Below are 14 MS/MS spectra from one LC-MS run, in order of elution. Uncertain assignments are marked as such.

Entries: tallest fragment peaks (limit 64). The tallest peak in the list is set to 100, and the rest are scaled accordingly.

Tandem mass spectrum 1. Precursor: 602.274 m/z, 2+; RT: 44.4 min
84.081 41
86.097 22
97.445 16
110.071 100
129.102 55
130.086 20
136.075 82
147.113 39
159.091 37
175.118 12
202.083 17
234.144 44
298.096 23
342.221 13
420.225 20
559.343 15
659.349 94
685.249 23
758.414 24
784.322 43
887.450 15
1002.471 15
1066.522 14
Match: HC[+57.0215]QQMVWSK
Certainty: very strong
Alternative assignments: nothing close
PTMs: carbamidomethylation on C2; Theoretical neutral mass: 1202.5325 Da; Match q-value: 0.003; Stretches of unproven order: H1-C2, Q3-M5
Annotated peaks: K-NH3 immonium at 84.08, H immonium at 110.07, y1-H2O at 129.10, y1-NH3 at 130.09, y1 at 147.11, W immonium at 159.09, y2 at 234.14, b2 at 298.10, y3 at 420.23, b5 at 685.25, b6 at 784.32

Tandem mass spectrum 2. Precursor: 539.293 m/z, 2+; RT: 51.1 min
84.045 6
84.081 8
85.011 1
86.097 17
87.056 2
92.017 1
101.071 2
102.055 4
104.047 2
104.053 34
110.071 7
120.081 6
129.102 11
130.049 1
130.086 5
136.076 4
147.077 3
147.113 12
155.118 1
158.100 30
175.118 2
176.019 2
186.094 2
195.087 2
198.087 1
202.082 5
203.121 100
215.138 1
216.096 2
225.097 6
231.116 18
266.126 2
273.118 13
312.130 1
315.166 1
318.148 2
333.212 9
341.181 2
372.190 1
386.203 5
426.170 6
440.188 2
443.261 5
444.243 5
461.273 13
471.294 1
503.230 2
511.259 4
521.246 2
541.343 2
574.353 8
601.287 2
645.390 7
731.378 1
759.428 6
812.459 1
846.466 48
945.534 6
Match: MVSNAIQSVK selected as M+1
Certainty: very strong
Alternative assignments: nothing close
PTMs: none; Theoretical neutral mass: 1075.5696 Da; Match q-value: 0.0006; Stretches of unproven order: S8-V9
Annotated peaks: Q-NH3 immonium at 84.05, K-NH3 immonium at 84.08, L/I immonium at 86.10, N immonium at 87.06, Q immonium at 101.07, M immonium at 104.05, y1-H2O at 129.10, y1-NH3 at 130.09, y1 at 147.11, int(QS-H2O) at 198.09, int(SN) at 202.08, a2 at 203.12, int(QS) at 216.10, b2 at 231.12, int(SNA) at 273.12, int(QSV) at 315.17, b3 at 318.15, y3 at 333.21, int(SNAI) at 386.20, y4-H2O at 443.26, y4-NH3 at 444.24, y4 at 461.27, b5 at 503.23, y5 at 574.35, y6 at 645.39, y7 at 759.43, y8 at 846.47, y9 at 945.53

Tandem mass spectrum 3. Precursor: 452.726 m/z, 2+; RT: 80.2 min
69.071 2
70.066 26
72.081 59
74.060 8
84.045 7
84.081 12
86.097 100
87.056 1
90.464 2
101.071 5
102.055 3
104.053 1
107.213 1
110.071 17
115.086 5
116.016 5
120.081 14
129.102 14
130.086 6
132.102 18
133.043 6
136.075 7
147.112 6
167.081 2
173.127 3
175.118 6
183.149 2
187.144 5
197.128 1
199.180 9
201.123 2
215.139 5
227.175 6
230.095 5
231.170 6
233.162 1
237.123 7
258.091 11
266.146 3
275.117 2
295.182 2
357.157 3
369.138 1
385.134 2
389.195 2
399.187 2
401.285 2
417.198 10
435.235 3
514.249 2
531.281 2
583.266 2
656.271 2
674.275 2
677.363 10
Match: ITDSPC[+57.0215]VL
Certainty: moderate
Alternative assignments: nothing close
Annotated peaks: P immonium at 70.07, V immonium at 72.08, T immonium at 74.06, L/I immonium at 86.10, y1 at 132.10, C(cam) immonium at 133.04, a2 at 187.14, b2-H2O at 197.13, b2 at 215.14, int(PC[+57.0215]-CO) at 230.10, y2 at 231.17, int(PC[+57.0215]) at 258.09, int(PC[+57.0215]V) at 357.16, b4-H2O at 399.19, b4 at 417.20, b5 at 514.25, b6-H2O at 656.27, b6 at 674.28

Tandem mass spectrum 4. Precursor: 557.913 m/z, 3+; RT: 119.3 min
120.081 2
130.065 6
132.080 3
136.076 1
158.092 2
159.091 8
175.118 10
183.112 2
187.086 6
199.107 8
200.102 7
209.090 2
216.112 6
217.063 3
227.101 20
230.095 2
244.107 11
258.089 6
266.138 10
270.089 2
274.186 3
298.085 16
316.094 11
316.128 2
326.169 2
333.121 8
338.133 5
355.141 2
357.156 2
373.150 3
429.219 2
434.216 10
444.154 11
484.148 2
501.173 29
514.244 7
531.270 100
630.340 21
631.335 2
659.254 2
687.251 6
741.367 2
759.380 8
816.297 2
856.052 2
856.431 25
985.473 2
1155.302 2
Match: C[+39.9949]TAQGWEPEVPC[+57.0215]VR
Certainty: moderate
Alternative assignments: nothing close
Annotated peaks: y1-NH3 at 158.09, W immonium at 159.09, y1 at 175.12, int(EP-CO) at 199.11, int(AQ) at 200.10, int(EP-H2O) at 209.09, int(GW-CO) at 216.11, a2 at 217.06, int(EP) at 227.10, int(PC[+57.0215]-CO) at 230.10, int(GW) at 244.11, int(PC[+57.0215]) at 258.09, y4(2+) at 266.14, y2 at 274.19, b3-H2O at 298.09, b3 at 316.09, int(WE) at 316.13, int(PEV) at 326.17, int(GWE-H2O) at 355.14, int(VPC[+57.0215]) at 357.16, int(GWE) at 373.15, y3 at 434.22, b4 at 444.15, b5-NH3 at 484.15, b5 at 501.17, y4-NH3 at 514.24, y4 at 531.27, y5 at 630.34, a6 at 659.25, b6 at 687.25, y6-H2O at 741.37, y6 at 759.38, b7 at 816.30, y7 at 856.43, y8 at 985.47

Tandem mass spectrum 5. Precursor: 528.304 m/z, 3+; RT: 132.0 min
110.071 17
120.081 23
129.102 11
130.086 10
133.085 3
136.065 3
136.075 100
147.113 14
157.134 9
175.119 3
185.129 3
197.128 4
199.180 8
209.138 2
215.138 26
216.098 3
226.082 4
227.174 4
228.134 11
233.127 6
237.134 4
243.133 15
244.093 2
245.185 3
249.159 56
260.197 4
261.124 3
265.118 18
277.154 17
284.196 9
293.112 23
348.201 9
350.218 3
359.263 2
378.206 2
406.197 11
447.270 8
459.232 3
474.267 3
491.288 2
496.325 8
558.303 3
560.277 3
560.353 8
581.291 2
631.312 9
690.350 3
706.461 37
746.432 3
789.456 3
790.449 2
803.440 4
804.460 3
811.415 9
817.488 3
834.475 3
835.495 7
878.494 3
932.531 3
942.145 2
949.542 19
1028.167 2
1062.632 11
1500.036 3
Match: LYELLNEPLHVLK selected as M+2
Certainty: strong
Alternative assignments: nothing close
PTMs: none; Theoretical neutral mass: 1579.8974 Da; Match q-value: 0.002; Stretches of unproven order: L1-Y2, P8-L9
Annotated peaks: H immonium at 110.07, y1-H2O at 129.10, y1-NH3 at 130.09, Y immonium at 136.08, y1 at 147.11, int(LL-CO) at 199.18, int(HV-CO) at 209.14, int(EL-CO) at 215.14, int(NE-CO) at 216.10, int(NE-H2O) at 226.08, int(LL) at 227.17, int(LN) at 228.13, int(HV) at 237.13, int(EL) at 243.13, int(NE) at 244.09, a2 at 249.16, y2 at 260.20, int(YE-CO) at 265.12, b2 at 277.15, int(YE) at 293.11, int(PLH) at 348.20, int(LHV) at 350.22, y3 at 359.26, a3 at 378.21, b3 at 406.20, int(PLHV) at 447.27, y4 at 496.33, int(PLHVL) at 560.35, y6 at 706.46, y7-H2O at 817.49, y7 at 835.50, y8-NH3 at 932.53, y8 at 949.54, y9 at 1062.63

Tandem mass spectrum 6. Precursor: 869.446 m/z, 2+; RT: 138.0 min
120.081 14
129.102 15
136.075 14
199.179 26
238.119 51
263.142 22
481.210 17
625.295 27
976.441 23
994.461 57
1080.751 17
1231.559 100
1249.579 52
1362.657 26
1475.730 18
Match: AQGSHPELSSPASILIM
Certainty: strong
Alternative assignments: nothing close
PTMs: none; Theoretical neutral mass: 1736.8767 Da; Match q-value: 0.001; Stretches of unproven order: A1-H5, P6-S10, P11-S13, I16-M17
Annotated peaks: y2 at 263.14, b5 at 481.21, b13(2+) at 625.30, b10-H2O at 976.44, b10 at 994.46, b13-H2O at 1231.56, b13 at 1249.58, b14 at 1362.66, b15 at 1475.73

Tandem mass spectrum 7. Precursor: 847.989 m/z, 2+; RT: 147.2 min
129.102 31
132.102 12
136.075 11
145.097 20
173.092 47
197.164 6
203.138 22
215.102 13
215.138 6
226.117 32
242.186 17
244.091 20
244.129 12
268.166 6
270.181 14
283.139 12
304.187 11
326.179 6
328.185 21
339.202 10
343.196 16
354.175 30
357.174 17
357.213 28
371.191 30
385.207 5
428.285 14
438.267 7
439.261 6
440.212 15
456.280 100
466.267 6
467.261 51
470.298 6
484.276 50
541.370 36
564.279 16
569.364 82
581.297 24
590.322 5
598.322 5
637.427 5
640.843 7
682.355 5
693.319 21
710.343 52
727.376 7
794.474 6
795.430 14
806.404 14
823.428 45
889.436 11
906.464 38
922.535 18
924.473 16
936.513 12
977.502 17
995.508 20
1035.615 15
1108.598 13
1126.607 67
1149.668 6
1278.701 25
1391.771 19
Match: IKDVIPQGAINELTAL
Certainty: very strong
Alternative assignments: nothing close
PTMs: none; Theoretical neutral mass: 1693.9614 Da; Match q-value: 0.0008; Stretches of unproven order: I1-K2, P6-Q7, G8-A9
Annotated peaks: y1 at 132.10, y2 at 203.14, b2 at 242.19, int(PQG) at 283.14, y3 at 304.19, int(DVI) at 328.19, b3-H2O at 339.20, int(KDV) at 343.20, int(PQGA) at 354.18, int(INE) at 357.17, b3 at 357.21, a4 at 428.29, b4-H2O at 438.27, b4 at 456.28, int(PQGAI) at 467.26, a5 at 541.37, b5 at 569.36, b7 at 794.47, b9 at 922.54, b10 at 1035.62, y11-H2O at 1108.60, y11 at 1126.61, b11 at 1149.67, b12 at 1278.70

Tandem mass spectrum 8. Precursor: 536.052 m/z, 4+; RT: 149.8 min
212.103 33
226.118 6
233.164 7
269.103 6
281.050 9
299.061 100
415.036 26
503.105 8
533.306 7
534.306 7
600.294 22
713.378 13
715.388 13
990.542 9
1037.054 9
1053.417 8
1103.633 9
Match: HMFALLLPNISDASIELKK selected as M+1
Certainty: strong
Alternative assignments: nothing close
PTMs: none; Theoretical neutral mass: 2139.1762 Da; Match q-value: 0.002; Stretches of unproven order: H1-M2, F3-L5, L7-N9, S11-K19
Annotated peaks: b2 at 269.10, b5 at 600.29, b6 at 713.38, y9 at 990.54, y10 at 1103.63

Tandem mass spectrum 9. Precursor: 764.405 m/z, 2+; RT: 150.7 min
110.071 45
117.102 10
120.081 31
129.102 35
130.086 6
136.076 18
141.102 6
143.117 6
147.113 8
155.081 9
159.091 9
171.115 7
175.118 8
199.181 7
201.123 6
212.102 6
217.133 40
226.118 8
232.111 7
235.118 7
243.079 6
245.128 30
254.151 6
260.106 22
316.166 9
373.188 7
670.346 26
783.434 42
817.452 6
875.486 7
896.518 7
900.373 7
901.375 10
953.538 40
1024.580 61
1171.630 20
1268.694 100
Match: VC[+57.0215]PFAGILEN[-17.0265]GIVR
Certainty: moderate
Alternative assignments: nothing close
Annotated peaks: F immonium at 120.08, y1 at 175.12, int(PF-CO) at 217.13, a2 at 232.11, int(PF) at 245.13, b2 at 260.11, int(PFA) at 316.17, int(PFAG) at 373.19, y6 at 670.35, y7 at 783.43, y8 at 896.52, y9 at 953.54, y10 at 1024.58, y12 at 1268.69

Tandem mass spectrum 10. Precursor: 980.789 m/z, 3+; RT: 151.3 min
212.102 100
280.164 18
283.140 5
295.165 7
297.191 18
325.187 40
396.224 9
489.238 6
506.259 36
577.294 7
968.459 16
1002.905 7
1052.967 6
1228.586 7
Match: NTQNLLHM[+15.9949]PYGC[+57.0215]GEQNMVLFAPNIY
Certainty: moderate
Alternative assignments: NTQNLLH[+15.9949]MPYGC[+57.0215]GEQNMVLFAPNIY, very weak
The fragments leave the site open.
Annotated peaks (top candidate): int(APN) at 283.14, y2 at 295.17, int(PNI) at 325.19, int(APNI) at 396.22, y4-NH3 at 489.24, y4 at 506.26, y5 at 577.29, b8 at 968.46, b17(2+) at 1002.91, b10 at 1228.59

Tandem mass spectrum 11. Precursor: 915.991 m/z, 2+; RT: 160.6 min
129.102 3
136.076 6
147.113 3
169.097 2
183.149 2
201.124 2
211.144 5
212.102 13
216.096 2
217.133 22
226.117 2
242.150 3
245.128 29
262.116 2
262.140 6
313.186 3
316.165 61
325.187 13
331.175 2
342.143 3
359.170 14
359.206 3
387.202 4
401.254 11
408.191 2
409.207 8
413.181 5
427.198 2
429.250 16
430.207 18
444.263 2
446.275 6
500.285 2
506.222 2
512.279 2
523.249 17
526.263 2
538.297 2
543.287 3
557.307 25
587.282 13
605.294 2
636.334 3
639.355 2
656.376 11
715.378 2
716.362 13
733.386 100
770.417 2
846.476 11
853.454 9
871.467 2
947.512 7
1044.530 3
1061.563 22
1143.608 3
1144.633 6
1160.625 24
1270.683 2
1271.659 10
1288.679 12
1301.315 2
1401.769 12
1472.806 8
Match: [+43.0058]-APFALQVNTLPLNFDK
Certainty: moderate
Alternative assignments: nothing close
Annotated peaks: y1-H2O at 129.10, y1 at 147.11, int(LP-CO) at 183.15, int(LP) at 211.14, b2 at 212.10, int(NT) at 216.10, int(PF-CO) at 217.13, int(LQ) at 242.15, int(PF) at 245.13, int(NF) at 262.12, y2 at 262.14, int(ALQ) at 313.19, int(PFA) at 316.17, int(PLN) at 325.19, a3 at 331.18, b3 at 359.17, y3 at 409.21, int(PFAL) at 429.25, b4 at 430.21, y4-NH3 at 506.22, y4 at 523.25, b5 at 543.29, int(PFALQ) at 557.31, int(PLNFD) at 587.28, y5 at 636.33, int(PFALQV) at 656.38, y6-H2O at 715.38, y6-NH3 at 716.36, y6 at 733.39, b7 at 770.42, y7 at 846.48, y8 at 947.51, y9-NH3 at 1044.53, y9 at 1061.56, y10-NH3 at 1143.61, y10 at 1160.63, y11-H2O at 1270.68, y11-NH3 at 1271.66, y11 at 1288.68, y12 at 1401.77, y13 at 1472.81

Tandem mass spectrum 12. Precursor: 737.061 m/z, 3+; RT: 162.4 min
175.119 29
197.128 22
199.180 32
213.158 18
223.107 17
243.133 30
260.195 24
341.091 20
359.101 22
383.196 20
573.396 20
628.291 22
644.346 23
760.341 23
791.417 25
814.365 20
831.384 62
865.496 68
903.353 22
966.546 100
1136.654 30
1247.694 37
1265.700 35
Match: STQDTINAIEGLTEYSLLLK
Certainty: strong
Alternative assignments: nothing close
PTMs: none; Theoretical neutral mass: 2208.1525 Da; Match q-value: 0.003; Stretches of unproven order: S1-N7, G11-L12, E14-Y15, S16-L18, L19-K20
Annotated peaks: int(IE) at 243.13, y2 at 260.20, y5 at 573.40, b6-H2O at 628.29, b7 at 760.34, b8-NH3 at 814.37, b8 at 831.38, y7 at 865.50, y8 at 966.55, y10 at 1136.65, y11-H2O at 1247.69, y11 at 1265.70

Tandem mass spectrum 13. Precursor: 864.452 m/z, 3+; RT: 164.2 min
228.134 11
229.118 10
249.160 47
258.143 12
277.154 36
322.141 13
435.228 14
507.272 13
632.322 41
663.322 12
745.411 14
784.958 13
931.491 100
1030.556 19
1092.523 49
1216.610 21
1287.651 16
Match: YIVTGEQTAELVADAVWINIEEK
Certainty: strong
Alternative assignments: nothing close
PTMs: none; Theoretical neutral mass: 2590.3166 Da; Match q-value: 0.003; Stretches of unproven order: Y1-I2, V3-E6, Q7-E10, L11-V12, D14-A15, N19-K23
Annotated peaks: int(IN) at 228.13, a2 at 249.16, y2-H2O at 258.14, b2 at 277.15, y8-NH3(2+) at 507.27, y5 at 632.32, b6 at 663.32, y6 at 745.41, y7 at 931.49, y8 at 1030.56, b10 at 1092.52, y10 at 1216.61, y11 at 1287.65

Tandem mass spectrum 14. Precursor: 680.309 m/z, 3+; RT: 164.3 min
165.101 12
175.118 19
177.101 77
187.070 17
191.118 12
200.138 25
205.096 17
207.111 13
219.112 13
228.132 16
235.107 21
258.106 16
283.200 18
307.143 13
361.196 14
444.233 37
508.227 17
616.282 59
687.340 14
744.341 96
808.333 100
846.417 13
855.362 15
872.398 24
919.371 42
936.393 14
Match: GFFSFIGEAFQGAGDM[+15.9949]WR
Certainty: strong
Alternative assignments: GFFSFIGEAFQGAGDMW[+15.9949]R, very weak
The fragments leave the site open.
PTMs: oxidation on M16; Theoretical neutral mass: 2037.9043 Da; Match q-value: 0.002; Stretches of unproven order: G1-F2, F3-F10, G12-D15
Annotated peaks (top candidate): y1 at 175.12, a2 at 177.10, int(GE) at 187.07, int(AF-CO) at 191.12, b2 at 205.10, int(FS-CO) at 207.11, int(AF) at 219.11, int(FS) at 235.11, int(GEA) at 258.11, y2 at 361.20, y3-CH4SO at 444.23, y3 at 508.23, y5-CH4SO at 616.28, y7-CH4SO at 744.34, y7 at 808.33, y8-CH4SO at 872.40, y8-NH3 at 919.37, y8 at 936.39

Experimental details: Proteins were subjected to digestion with trypsin. Instrument: Q Exactive Plus.